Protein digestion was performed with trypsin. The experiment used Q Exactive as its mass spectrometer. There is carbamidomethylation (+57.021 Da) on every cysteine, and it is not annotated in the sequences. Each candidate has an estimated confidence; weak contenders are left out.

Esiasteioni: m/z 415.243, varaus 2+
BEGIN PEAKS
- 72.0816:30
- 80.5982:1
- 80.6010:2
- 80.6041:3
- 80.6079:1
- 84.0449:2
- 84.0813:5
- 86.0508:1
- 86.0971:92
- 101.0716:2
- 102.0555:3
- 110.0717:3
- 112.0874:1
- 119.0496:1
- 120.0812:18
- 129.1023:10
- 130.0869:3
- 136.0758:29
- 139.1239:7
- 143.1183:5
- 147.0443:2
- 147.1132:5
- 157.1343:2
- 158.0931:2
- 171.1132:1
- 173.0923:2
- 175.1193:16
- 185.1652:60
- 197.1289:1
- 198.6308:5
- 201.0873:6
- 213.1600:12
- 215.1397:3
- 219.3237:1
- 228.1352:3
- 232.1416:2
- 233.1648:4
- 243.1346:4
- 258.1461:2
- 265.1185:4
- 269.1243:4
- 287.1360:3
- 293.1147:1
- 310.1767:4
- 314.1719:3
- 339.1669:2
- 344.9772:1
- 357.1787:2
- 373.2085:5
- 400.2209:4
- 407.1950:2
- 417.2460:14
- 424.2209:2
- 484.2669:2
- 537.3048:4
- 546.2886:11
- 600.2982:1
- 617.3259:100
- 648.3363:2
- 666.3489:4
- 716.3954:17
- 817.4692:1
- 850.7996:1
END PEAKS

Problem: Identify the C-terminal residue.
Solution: Arginine, R.

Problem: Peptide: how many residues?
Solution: 7 residues long.

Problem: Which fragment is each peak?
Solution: {"175.1193": "y1", "417.2460": "y3", "546.2886": "y4", "617.3259": "y5", "716.3954": "y6", "213.1600": "b2", "158.0931": "y1-NH3", "287.1360": "y2-NH3", "400.2209": "y3-NH3", "600.2982": "y5-NH3", "185.1652": "a2", "143.1183": "int(VA-CO)", "171.1132": "int(VA)", "173.0923": "int(AE-CO)", "201.0873": "int(AE)", "215.1397": "int(EL-CO)", "243.1346": "int(EL)", "314.1719": "int(AEL)", "72.0816": "immonium V", "84.0449": "immonium E-H2O", "86.0971": "immonium L/I", "102.0555": "immonium E", "112.0874": "immonium R-NH3"}

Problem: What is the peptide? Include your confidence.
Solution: LVAELER
P(correct): 99%

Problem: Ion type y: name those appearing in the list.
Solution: y1, y3, y4, y5 and y6.

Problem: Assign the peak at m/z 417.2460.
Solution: The peak at m/z 417.2460 comes from y3, that is, the last 3 residues (LER), charge 1+.

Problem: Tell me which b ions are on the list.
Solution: b2.